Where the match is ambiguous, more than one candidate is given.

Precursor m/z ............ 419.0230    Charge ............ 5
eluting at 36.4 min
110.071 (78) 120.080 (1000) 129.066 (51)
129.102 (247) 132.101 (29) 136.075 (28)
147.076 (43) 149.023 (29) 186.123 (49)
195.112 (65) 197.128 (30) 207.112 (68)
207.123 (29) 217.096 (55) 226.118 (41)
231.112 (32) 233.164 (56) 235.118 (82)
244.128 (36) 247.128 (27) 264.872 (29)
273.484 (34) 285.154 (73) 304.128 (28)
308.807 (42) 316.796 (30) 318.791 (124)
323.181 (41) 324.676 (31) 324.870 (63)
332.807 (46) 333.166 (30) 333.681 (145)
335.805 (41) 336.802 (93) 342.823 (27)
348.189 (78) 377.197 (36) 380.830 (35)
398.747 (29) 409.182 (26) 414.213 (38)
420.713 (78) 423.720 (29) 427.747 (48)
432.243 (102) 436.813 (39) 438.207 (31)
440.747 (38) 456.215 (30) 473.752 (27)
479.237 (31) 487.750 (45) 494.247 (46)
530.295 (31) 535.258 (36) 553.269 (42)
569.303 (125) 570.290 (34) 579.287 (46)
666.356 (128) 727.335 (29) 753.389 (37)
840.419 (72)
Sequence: KDKSKEFQLFSSPHGKDL
Probability: 0.99
Other candidates: n/a
PTMs: none | Calculated mass: 2090.0797 Da | Bond coverage: 9 of 17 | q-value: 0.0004 | Measured neutral mass: 2090.079 Da | Order taken from the database: K1-D2, K3-L9, G15-K16
Explained peaks:
y1 132.10
y2 247.13
y4 432.24
y5 569.30
y5^2 285.15
y6 666.36
y6^2 333.68
y7 753.39
y7^2 377.20
y8 840.42
y8^2 420.71
y9^2 494.25
b2 244.13
y6-18^2 324.68
b2-18 226.12
b7-17^2 423.72
b8-17^2 487.75
internal GK 186.12
internal PH-28 207.12
internal PH 235.12
internal HGK 323.18
internal LFS 348.19
internal SSPH 409.18
internal HGKD 438.21
internal PHGKD 535.26
imm. H 110.07
imm. F 120.08

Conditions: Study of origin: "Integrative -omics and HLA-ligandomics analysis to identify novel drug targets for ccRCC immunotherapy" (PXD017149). Sample source (organism): Homo sapiens. Sample details: material: tumor tissue; clinical group: clear cell renal cell carcinoma; extract: HLA class II peptides (Tü39 and L243 immunoprecipitation). Which protease was used? None; the peptides were measured undigested. Instrument used: LTQ Orbitrap. Fragmentation used: HCD.